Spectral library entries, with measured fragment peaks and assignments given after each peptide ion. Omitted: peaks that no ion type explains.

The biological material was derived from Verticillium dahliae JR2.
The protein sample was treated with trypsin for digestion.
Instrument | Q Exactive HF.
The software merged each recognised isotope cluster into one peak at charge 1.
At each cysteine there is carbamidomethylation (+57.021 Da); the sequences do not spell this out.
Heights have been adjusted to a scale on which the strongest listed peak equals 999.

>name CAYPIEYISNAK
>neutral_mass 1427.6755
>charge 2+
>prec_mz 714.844
Peak m/z|Relative intensity|Ion
133.043|53|a1
136.076|296|imm(Y)
183.149|159|int(PI-CO)
204.080|798|a2
211.143|98|int(PI)
232.075|999|b2
340.186|95|int(PIE)
395.139|371|b3
419.226|166|y4
503.249|99|int(YPIE)
532.310|58|y5
695.374|52|y6
824.414|78|y7
1034.548|521|y9
Certainty: very high, 99%

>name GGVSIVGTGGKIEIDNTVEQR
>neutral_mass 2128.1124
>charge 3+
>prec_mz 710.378
Peak m/z|Relative intensity|Ion
169.097|92|int(VS-H2O)
173.128|326|int(SI-CO)
175.119|210|y1
183.113|104|int(SI-H2O)
186.124|309|a3
187.108|118|int(VS)
201.124|224|int(SI)
214.119|282|b3
226.118|37|int(GVS-H2O)
243.146|164|int(GGK)
244.128|36|int(GVS)
283.140|745|b4-H2O
286.151|50|y2-NH3
297.156|366|int(NTV-H2O)
301.151|342|b4
303.177|462|y2
315.166|116|int(NTV)
356.227|93|int(GGKI)
386.240|212|a5
396.224|604|b5-H2O
414.236|192|b5
432.222|217|y3
495.292|34|b6-H2O
531.289|205|y4
632.336|158|y5
746.380|548|y6
780.410|42|y14²⁺
800.402|45|y15-NH3²⁺
861.404|651|y7
974.487|570|y8
1085.525|125|y9-H2O
1103.532|999|y9
1216.617|656|y10
1616.817|448|y15
1697.871|85|y16-H2O
1715.893|446|y16
Certainty: very high, 99%

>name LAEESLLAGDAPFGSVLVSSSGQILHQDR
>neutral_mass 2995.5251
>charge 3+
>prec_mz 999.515
Peak m/z|Relative intensity|Ion
244.093|61|int(QD)
259.092|144|int(EE)
290.145|92|y2
296.197|139|int(SLL-H2O)
302.149|96|int(PFG)
314.170|139|b3
314.207|94|int(SLL)
328.114|85|int(EES-H2O)
330.129|136|int(AEE)
346.123|66|int(EES)
389.182|69|int(PFGS)
418.205|204|y3
512.233|160|b5-H2O
530.244|127|b5
555.262|415|y4
615.338|89|a6
625.319|205|b6-H2O
643.332|246|b6
668.348|328|y5
738.398|68|b7-H2O
781.435|88|y6
966.509|166|y8
1053.541|240|y9
1140.574|300|y10
1177.609|91|y23²⁺
1227.606|999|y11
1326.675|586|y12
1439.758|593|y13
1538.826|180|y14
1625.863|65|y15
1682.880|88|y16
1829.935|59|y17
1926.999|543|y18
1998.037|358|y19
2170.086|311|y21
2241.121|478|y22
Certainty: very high, 99%

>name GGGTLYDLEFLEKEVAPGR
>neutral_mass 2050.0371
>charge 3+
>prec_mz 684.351
Peak m/z|Relative intensity|Ion
141.066|118|int(GT-H2O)
158.093|62|y1-NH3
159.076|141|int(GT)
171.113|131|int(VA)
172.072|180|b3
175.120|241|y1
187.144|410|int(TL-CO)
197.128|136|int(TL-H2O)
201.123|286|int(DL-CO)
215.139|242|int(TL)
229.118|188|int(DL)
243.134|245|int(LE)
245.124|193|a4
255.109|758|b4-H2O
273.119|564|b4
279.097|337|int(YD)
312.167|140|y3-NH3
329.193|999|y3
358.160|345|int(DLE)
358.209|250|a5
368.192|536|b5-H2O
386.203|128|b5
390.205|221|int(LEF)
392.182|381|int(LYD)
400.229|804|y4
499.299|699|y5
505.226|227|int(DLEF)
521.223|137|int(YDLE)
628.342|917|y6
751.899|230|y13²⁺
756.436|830|y7
885.478|791|y8
889.962|102|y15²⁺
998.561|610|y9
1145.633|954|y10
1274.669|413|y11
1387.756|243|y12
1665.848|868|y14
Certainty: very high, 99%

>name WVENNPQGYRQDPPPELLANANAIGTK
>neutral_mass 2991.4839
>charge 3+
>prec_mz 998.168
Peak m/z|Relative intensity|Ion
226.118|39|int(PQ)
227.103|25|int(PE)
244.092|35|int(EN)
248.160|26|y2
258.160|460|a2
286.155|182|b2
324.156|36|int(PPE)
340.125|20|int(ENN-H2O)
358.135|27|int(ENN)
400.194|64|int(RQD)
415.198|62|b3
418.265|75|y4
421.209|71|int(PPPE)
437.239|23|int(PPEL)
489.304|59|y5
512.213|20|b4-NH3
529.243|23|b4
534.294|44|int(PPPEL)
563.258|35|int(YRQD)
603.346|53|y6
626.256|61|b5-NH3
643.281|50|b5
656.371|21|y13²⁺
674.382|48|y7
788.428|142|y8
859.463|248|y9
972.544|136|y10
1085.630|62|y11
1311.727|277|y13
1408.780|407|y14
1470.637|116|b12-NH3
1487.662|415|b12
1505.830|999|y15
2125.104|27|y20
2350.216|122|y22
2707.338|59|y25
Certainty: very high, 99%

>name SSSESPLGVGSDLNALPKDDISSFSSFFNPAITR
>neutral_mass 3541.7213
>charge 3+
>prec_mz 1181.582
Peak m/z|Relative intensity|Ion
244.093|194|b3-H2O
268.165|192|int(PLG)
276.166|234|y2
286.103|224|int(SSE-H2O)
304.113|283|int(SSE)
339.239|174|int(LPK)
355.199|83|int(SPLG)
367.235|194|int(PLGV)
373.132|143|b4-H2O
391.144|101|b4
454.268|120|int(LPKD)
456.208|135|int(PKDD)
460.166|177|b5-H2O
478.177|128|b5
557.341|627|y5
569.293|293|int(PKDDI)
656.324|178|int(PKDDIS)
670.304|82|b7-H2O
671.389|316|y6
688.312|120|b7
727.326|123|b8-H2O
745.339|163|b8
818.452|481|y7
826.402|336|b9-H2O
844.406|284|b9
965.520|371|y8
1052.553|461|y9
1139.584|832|y10
1220.615|104|y22²⁺
1286.650|334|y11
1373.683|437|y12
1460.713|792|y13
1573.794|134|y14
1688.820|115|y15
1803.858|225|y16
2029.003|946|y18
2142.082|349|y19
2642.289|81|y24
2681.291|89|y25-H2O
2699.314|999|y25
2798.368|165|y26
2855.400|602|y27
3065.532|725|y29
Certainty: very high, 98%